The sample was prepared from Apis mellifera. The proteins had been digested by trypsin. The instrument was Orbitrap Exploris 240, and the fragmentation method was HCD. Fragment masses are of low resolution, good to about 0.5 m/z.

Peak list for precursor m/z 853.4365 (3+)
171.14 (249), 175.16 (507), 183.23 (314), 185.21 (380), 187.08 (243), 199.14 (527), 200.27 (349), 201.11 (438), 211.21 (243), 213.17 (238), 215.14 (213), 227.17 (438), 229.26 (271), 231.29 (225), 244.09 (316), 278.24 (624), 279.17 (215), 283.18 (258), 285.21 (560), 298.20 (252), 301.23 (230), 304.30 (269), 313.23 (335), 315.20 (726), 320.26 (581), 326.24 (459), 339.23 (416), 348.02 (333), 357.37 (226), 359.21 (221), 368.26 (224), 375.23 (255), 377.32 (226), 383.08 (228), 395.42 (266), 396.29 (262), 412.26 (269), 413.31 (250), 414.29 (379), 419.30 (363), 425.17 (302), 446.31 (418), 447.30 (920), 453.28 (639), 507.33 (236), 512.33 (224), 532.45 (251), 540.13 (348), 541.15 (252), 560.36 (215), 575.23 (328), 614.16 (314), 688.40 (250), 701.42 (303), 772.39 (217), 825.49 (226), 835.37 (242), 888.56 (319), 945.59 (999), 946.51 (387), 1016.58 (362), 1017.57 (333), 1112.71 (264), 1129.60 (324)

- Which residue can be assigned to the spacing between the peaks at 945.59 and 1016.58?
  Delta = 70.99; match: alanine (A) (residue mass 71.04).

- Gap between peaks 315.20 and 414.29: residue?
  The residue matching the gap of 99.09 is valine (V), residue mass 99.07.

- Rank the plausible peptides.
  AQDVEAGDGTTSVVVIAGSLLEAAER
P(correct): 99%
Close rivals: nothing close

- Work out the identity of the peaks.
  y1 (175.16); y2 (304.30); y3 (375.23); y4 (446.31); y5 (575.23); y6 (688.40); y8 (888.56); y9 (945.59); y10 (1016.58); y11 (1129.60); b3 (315.20); b4 (414.29); y11-NH3 (1112.71); b3-NH3 (298.20); b9-H2O (825.49); y9 isotope (946.51)

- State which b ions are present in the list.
  b3 and b4.

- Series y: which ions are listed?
  y1, y2, y3, y4, y5, y6, y8, y9, y10 and y11.

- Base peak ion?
  It is y9 at m/z 945.59: the last 9 residues (GSLLEAAER), charge 1+.